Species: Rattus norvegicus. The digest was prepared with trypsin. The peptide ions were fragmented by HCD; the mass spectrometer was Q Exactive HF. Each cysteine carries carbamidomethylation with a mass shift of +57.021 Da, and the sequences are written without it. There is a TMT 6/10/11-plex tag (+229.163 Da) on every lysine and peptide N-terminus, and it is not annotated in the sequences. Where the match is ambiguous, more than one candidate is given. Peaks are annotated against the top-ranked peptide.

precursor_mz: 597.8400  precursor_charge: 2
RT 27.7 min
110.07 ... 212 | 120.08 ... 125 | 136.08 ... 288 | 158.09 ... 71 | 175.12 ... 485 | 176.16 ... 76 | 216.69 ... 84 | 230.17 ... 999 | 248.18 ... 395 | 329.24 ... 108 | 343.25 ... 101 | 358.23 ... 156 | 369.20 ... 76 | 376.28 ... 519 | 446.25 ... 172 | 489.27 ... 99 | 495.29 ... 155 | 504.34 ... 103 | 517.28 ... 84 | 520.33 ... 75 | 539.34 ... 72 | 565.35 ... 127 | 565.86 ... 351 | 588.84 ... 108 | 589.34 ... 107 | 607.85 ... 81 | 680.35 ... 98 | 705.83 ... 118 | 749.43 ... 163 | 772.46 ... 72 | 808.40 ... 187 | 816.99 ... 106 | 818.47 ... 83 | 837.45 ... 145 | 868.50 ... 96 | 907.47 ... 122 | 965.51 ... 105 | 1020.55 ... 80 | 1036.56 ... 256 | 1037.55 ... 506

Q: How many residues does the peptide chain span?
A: Peptide length = 8 residues.

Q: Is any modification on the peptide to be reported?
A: No, nothing to report.

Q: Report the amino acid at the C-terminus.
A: Arginine (R).

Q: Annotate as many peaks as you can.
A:
175.12  y1+
749.43  y6+
446.25  b2+
517.28  b3+
680.35  b4+
808.40  b5+
907.47  b6+
1020.55  b7+
158.09  y1-NH3+
136.08  imm(Y)
230.17  cleaved tag

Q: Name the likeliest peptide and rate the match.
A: TDAYQVLR
Conf.: high